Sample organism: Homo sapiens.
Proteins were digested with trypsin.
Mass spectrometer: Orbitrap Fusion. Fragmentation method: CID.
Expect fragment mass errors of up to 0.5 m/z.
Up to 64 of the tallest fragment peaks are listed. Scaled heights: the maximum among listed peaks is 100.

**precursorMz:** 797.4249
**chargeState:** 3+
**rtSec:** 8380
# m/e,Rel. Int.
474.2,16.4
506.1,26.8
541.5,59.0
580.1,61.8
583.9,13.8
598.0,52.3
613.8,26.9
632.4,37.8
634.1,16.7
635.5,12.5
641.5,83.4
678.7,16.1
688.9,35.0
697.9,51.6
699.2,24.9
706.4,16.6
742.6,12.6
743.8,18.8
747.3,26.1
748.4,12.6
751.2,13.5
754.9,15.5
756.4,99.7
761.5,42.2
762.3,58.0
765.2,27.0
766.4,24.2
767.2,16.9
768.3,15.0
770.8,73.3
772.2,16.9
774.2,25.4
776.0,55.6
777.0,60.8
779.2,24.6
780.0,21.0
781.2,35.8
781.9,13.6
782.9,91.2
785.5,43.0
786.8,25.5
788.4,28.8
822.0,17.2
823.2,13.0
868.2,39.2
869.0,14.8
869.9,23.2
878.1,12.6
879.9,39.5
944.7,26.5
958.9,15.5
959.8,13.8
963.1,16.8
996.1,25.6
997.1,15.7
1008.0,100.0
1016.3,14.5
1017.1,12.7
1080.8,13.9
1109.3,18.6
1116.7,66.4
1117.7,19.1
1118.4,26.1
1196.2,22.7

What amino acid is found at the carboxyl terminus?
Arginine (R)

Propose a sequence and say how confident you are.
[+229.1629]-EK[+229.1629]YMALSLQSFC[+57.0215]PTTR
Posterior probability: 99%

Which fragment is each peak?
mz,ion
474.2,y4
541.5,b5^2
598.0,b6^2
634.1,y5
641.5,b7^2
697.9,b8^2
756.4,y13^2
762.3,b9^2
781.2,y6
868.2,y7
869.0,y7+i
958.9,b12^2
1016.3,y15^2
1109.3,y9

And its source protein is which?
AMP deaminase 2 (AMPD2, Q01433), residues 198 to 213.